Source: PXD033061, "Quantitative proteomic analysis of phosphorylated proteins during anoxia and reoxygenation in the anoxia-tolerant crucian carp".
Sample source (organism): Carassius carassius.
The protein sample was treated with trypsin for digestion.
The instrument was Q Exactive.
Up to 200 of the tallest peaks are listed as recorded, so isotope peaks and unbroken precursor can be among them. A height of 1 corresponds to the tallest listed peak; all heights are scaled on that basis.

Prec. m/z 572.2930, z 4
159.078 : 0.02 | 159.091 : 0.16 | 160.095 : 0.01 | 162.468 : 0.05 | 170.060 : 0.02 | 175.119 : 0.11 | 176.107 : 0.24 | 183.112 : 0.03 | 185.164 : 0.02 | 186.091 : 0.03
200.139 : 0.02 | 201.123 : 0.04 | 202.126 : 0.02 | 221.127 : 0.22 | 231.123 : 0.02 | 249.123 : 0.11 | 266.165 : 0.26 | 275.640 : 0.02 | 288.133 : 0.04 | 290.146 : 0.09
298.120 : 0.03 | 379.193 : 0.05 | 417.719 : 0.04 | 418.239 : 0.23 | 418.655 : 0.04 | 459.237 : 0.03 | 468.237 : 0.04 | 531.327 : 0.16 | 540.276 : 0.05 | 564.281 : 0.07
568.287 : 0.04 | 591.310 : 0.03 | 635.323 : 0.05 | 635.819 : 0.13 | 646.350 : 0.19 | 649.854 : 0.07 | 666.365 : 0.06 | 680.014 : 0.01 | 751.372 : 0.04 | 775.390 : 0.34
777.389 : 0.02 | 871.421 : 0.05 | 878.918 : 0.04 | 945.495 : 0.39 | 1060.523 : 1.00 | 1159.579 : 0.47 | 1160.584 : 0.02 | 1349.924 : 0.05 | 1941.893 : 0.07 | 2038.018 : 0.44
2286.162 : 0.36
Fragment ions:
| m/z | ion |
|---|---|
| 159.08 | internal TG |
| 159.09 | imm. W |
| 160.10 | imm. W isotope |
| 175.12 | y1 |
| 221.13 | a2 |
| 249.12 | b2 |
| 266.17 | y4^2 |
| 288.13 | b3-18 |
| 290.15 | y2 |
| 379.19 | y6-18^2 |
| 418.24 | y3 |
| 531.33 | y4 |
| 564.28 | b9^2 |
| 635.32 | y11-18^2 |
| 635.82 | y11-17^2 |
| 646.35 | y5 |
| 666.37 | b6-18 |
| 680.01 | y17^3 |
| 775.39 | y6 |
| 945.50 | y8 |
| 1060.52 | y9 |
| 1159.58 | y10 |
| 1160.58 | y10 isotope |
| 2038.02 | y17 |
Proposed peptide: FTGIKHEWQVN(+0.98)GLEDIKDR (99%)
Modified residues: deamidation on N11
Formula: C102H156N28O32
Cleavages seen: 10 of 18
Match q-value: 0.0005